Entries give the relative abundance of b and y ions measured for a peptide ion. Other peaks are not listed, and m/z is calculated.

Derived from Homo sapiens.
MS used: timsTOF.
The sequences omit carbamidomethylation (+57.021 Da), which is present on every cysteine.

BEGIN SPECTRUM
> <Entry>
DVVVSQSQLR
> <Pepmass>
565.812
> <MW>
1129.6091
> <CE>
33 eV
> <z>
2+
314.171:20 [b3]  503.294:100 [y4]
628.330:81 [b6]  715.362:21 [b7]
718.384:65 [y6]  817.453:42 [y7]
916.521:27 [y8]
END SPECTRUM

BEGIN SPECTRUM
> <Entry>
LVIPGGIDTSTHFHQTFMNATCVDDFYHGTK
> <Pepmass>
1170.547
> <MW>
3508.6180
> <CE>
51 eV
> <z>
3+
326.244:83 [b3]  480.318:47 [b5]
537.340:44 [b6]  752.373:39 [y6]
867.400:46 [y7]  1017.938:35 [y17 2+]
1081.495:64 [y9]  1086.467:100 [y18 2+]
1241.526:43 [y10]  1338.705:30 [b13]
1342.573:27 [y11]  1413.610:30 [y12]
1527.653:60 [y13]  1592.698:33 [y28 2+]
END SPECTRUM

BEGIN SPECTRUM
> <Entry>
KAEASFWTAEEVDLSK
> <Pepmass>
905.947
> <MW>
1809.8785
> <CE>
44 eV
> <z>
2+
347.229:29 [y3]  462.256:100 [y4]
487.251:92 [b5]  561.324:83 [y5]
634.320:73 [b6]  690.367:42 [y6]
819.409:55 [y7]  921.446:88 [b8]
992.484:47 [b9]
END SPECTRUM

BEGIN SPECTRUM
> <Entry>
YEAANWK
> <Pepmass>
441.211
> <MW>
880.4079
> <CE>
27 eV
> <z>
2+
293.113:40 [b2]  333.192:17 [y2]
435.187:39 [b4]  447.235:27 [y3]
518.272:57 [y4]  549.230:29 [b5]
589.309:79 [y5]  718.352:100 [y6]
735.310:40 [b6]
END SPECTRUM

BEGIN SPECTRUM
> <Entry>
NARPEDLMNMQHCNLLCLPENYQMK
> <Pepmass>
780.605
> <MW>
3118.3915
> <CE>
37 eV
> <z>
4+
406.212:26 [y3]  455.210:100 [y7 2+]
464.221:39 [b8 2+]  568.284:30 [b5]
569.275:35 [y4]  683.311:32 [b6]
683.318:30 [y5]  719.322:10 [b12 2+]
796.395:40 [b7]  799.337:28 [b13 2+]
812.361:52 [y6]  856.359:52 [b14 2+]
909.413:58 [y7]  910.418:49 [y14 2+]
912.901:31 [b15 2+]  969.443:57 [b16 2+]
1022.498:26 [y8]  1049.458:39 [b17 2+]
1106.000:26 [b18 2+]  1182.528:13 [y9]
1300.577:24 [b11]
END SPECTRUM

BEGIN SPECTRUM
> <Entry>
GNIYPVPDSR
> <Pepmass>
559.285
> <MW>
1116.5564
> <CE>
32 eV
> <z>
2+
262.151:19 [y2]  285.156:17 [b3]
474.231:26 [y4]  545.272:19 [b5]
573.299:13 [y5]  670.352:100 [y6]
833.415:23 [y7]  946.499:10 [y8]
END SPECTRUM

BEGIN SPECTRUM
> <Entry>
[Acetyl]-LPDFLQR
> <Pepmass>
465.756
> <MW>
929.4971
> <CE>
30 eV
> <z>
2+
303.178:28 [y2]  368.182:100 [b3]
416.262:11 [y3]  515.250:16 [b4]
563.330:95 [y4]  628.334:15 [b5]
END SPECTRUM

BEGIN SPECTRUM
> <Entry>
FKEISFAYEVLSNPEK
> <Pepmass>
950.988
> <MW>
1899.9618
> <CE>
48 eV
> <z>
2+
276.171:46 [b2]  373.208:58 [y3]
405.213:65 [b3]  487.251:52 [y4]
518.297:100 [b4]  574.283:42 [y5]
687.367:37 [y6]  786.436:18 [y7]
823.435:26 [b7]  915.478:56 [y8]
1078.542:53 [y9]  1149.579:53 [y10]
1296.647:30 [y11]  1383.679:17 [y12]
END SPECTRUM

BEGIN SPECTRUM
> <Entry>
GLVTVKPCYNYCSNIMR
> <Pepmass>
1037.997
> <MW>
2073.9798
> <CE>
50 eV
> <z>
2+
270.181:94 [b3]  371.229:84 [b4]
470.297:85 [b5]  533.286:88 [y4]
695.445:100 [b7]  855.476:32 [b8]
943.412:25 [y7]  1220.519:59 [y9]
1477.602:23 [y11]
END SPECTRUM

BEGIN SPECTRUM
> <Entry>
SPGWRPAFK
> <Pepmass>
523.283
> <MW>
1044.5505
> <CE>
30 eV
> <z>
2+
294.181:57 [y2]  365.218:41 [y3]
618.372:65 [y5]  681.347:67 [b6]
752.384:51 [b7]  804.452:100 [y6]
861.473:93 [y7]  899.452:31 [b8]
END SPECTRUM

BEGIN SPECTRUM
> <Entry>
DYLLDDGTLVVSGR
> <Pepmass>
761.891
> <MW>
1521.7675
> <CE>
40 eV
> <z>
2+
279.098:57 [b2]  319.172:17 [y3]
392.182:24 [b3]  418.241:44 [y4]
505.266:14 [b4]  517.309:35 [y5]
620.293:20 [b5]  630.393:18 [y6]
731.441:33 [y7]  788.462:61 [y8]
792.341:35 [b7]  893.389:39 [b8]
903.489:59 [y9]  1006.473:25 [b9]
1018.516:100 [y10]  1105.541:12 [b10]
1131.600:26 [y11]  1204.610:40 [b11]
1244.684:13 [y12]
END SPECTRUM